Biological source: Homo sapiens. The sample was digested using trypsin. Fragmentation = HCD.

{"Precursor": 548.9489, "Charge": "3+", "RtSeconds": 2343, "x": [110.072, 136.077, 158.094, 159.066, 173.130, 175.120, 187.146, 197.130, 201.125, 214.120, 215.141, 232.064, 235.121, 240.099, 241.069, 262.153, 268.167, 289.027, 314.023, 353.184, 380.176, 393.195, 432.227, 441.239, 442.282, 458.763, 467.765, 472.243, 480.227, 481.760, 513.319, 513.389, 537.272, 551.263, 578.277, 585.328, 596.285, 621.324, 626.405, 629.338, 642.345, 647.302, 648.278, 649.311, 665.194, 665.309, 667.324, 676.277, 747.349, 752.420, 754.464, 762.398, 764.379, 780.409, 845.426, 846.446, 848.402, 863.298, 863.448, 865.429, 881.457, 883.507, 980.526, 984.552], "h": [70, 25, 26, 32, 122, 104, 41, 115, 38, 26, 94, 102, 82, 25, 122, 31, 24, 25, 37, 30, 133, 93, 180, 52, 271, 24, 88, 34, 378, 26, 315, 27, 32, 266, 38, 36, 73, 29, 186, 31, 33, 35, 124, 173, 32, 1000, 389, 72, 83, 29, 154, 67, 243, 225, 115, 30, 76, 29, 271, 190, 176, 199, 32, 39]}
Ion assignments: [(665.309, "y6"), (667.324, "b6"), (480.227, "y4"), (863.448, "b8-H2O"), (551.263, "y5"), (764.379, "y7"), (780.409, "b7"), (865.429, "y8"), (432.227, "b8-H2O++"), (881.457, "b8"), (649.311, "b6-H2O"), (380.176, "b3-H2O"), (648.278, "y6-NH3"), (173.130, "TV-CO internal"), (197.130, "LT-H2O internal"), (175.120, "y1"), (215.141, "LT internal"), (393.195, "y3"), (747.349, "y7-NH3"), (235.121, "b2"), (848.402, "y8-NH3"), (596.285, "b5"), (110.072, "imm(H)"), (762.398, "b7-H2O"), (187.146, "LT-CO internal"), (201.125, "TV internal"), (578.277, "b5-H2O"), (647.302, "y6-H2O"), (980.526, "b9"), (262.153, "y2"), (158.094, "y1-NH3"), (481.760, "b9-H2O++"), (214.120, "VN internal"), (136.077, "imm(Y)")]
Interpretation: HPYPTALTVNASMSR, near certain, 99%
Modified residues: none
Calculated monoisotopic mass: 1643.8090 Da
Backbone bonds with an ion: 11 of 14
Protein match: Transcription factor 7-like 2 (TCF7L2, Q9NQB0)
Position in protein: 278-292
Protein's organism: Homo sapiens
Order not fixed by the main ion series: H1-P2, Y3-T5